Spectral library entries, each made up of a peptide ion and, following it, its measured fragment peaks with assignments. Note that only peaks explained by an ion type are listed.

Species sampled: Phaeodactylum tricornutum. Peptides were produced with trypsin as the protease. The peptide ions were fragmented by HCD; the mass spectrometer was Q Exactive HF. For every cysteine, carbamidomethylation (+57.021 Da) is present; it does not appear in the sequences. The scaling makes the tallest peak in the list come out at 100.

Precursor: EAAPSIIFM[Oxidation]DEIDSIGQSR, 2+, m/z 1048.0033
> 1349.631 100.0 (y12-CH4SO)
> 120.081 95.4 (Imm-F)
> 298.176 89.4 (internal PSI)
> 647.343 84.4 (y6)
> 447.230 76.8 (y4)
> 1413.629 39.7 (y12)
> 245.128 39.5 (y2-NH3)
> 1004.493 34.3 (y9)
> 280.165 31.7 (internal PSI-H2O)
> 1119.548 28.2 (y10)
> 1266.554 27.1 (y11)
> 1203.552 26.8 (b11-H2O+i)
> 1202.553 26.6 (b11-H2O)
> 875.470 23.1 (y8)
> 1526.735 21.9 (y13)
> 175.120 21.0 (y1)
> 173.092 17.6 (a2)
> 272.121 15.5 (b3)
Posterior probability: 99%

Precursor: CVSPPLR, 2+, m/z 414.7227
> 232.111 100.0 (a2)
> 569.340 83.5 (y5)
> 175.119 54.8 (y1)
> 482.308 32.1 (y4)
> 133.043 21.9 (a1)
> 385.256 15.2 (y3)
> 271.176 10.6 (y2-NH3)
> 288.203 9.4 (y2)
> 158.092 9.3 (y1-NH3)
> 260.106 9.3 (b2)
> 465.285 9.0 (y4-NH3)
> 157.097 8.9 (internal SP-CO)
> 185.091 8.2 (internal SP)
> 668.406 7.2 (y6)
> 368.228 5.8 (y3-NH3)
> 552.318 4.5 (y5-NH3)
> 241.657 4.4 (y4^2)
> 169.097 4.1 (internal VS-H2O)
> 187.106 2.6 (internal VS)
> 282.144 2.4 (internal SPP)
> 347.137 2.4 (b3)
Posterior probability: 99%

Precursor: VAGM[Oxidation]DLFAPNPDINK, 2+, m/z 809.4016
> 586.319 100.0 (y5)
> 797.413 97.0 (y7)
> 320.090 52.3 (internal GM[Oxidation]D)
> 868.451 44.7 (y8)
> 228.134 40.0 (b3)
> 212.103 38.9 (internal PN)
> 1015.519 35.7 (y9)
> 261.155 35.4 (y2)
> 424.182 32.5 (internal PNPD)
> 391.127 25.8 (internal AGM[Oxidation]D)
> 440.212 22.9 (internal NPDI)
> 143.118 20.0 (a2)
> 374.239 19.3 (y3)
> 205.064 18.4 (internal GM[Oxidation])
> 171.112 17.7 (b2)
> 537.266 17.7 (internal PNPDI)
> 326.170 16.5 (internal PDI)
> 213.086 15.5 (internal PD)
> 263.068 15.3 (internal M[Oxidation]D)
> 129.102 15.3 (y1-H2O)
> 569.295 13.0 (y5-NH3)
> 780.386 12.7 (y7-NH3)
> 276.100 12.3 (internal AGM[Oxidation])
> 700.362 11.1 (y6)
> 490.198 10.7 (b5)
> 1128.599 10.0 (y10)
> 539.279 9.4 (b6-CH4SO)
> 1243.618 9.3 (y11)
> 568.312 9.0 (y5-H2O)
> 327.130 8.7 (internal NPD)
> 375.167 8.6 (b4)
> 147.112 8.0 (y1)
> 244.128 7.8 (y2-NH3)
> 779.403 6.8 (y7-H2O)
> 120.081 6.7 (Imm-F)
> 472.184 6.3 (b5-H2O)
> 426.196 5.9 (b5-CH4SO)
> 229.118 5.4 (internal DL)
> 433.177 5.3 (internal GM[Oxidation]DL)
> 201.123 4.9 (internal DL-CO)
Posterior probability: 99%

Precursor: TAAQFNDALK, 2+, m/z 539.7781
> 145.097 100.0 (a2)
> 173.092 63.8 (b2)
> 129.102 28.8 (y1-H2O)
> 707.372 27.7 (y6)
> 147.113 26.1 (y1)
> 101.071 23.3 (Imm-Q)
> 906.470 16.5 (y8)
> 130.086 16.1 (y1-NH3)
> 200.102 15.5 (internal AQ)
> 115.087 15.4 (internal AA-CO)
> 818.405 13.2 (y7-NH3)
> 409.216 12.9 (y7-H2O^2)
> 120.081 12.4 (Imm-F)
> 143.082 12.3 (internal AA)
> 377.145 11.3 (internal FND)
> 560.303 11.3 (y5)
> 331.233 10.5 (y3)
> 260.197 9.8 (y2)
> 301.115 9.5 (internal NDA)
> 446.262 7.5 (y4)
> 448.183 7.5 (internal FNDA)
> 230.076 7.2 (internal ND)
> 244.129 6.9 (b3)
> 226.118 6.8 (b3-H2O)
> 835.423 5.5 (y7)
Posterior probability: 99%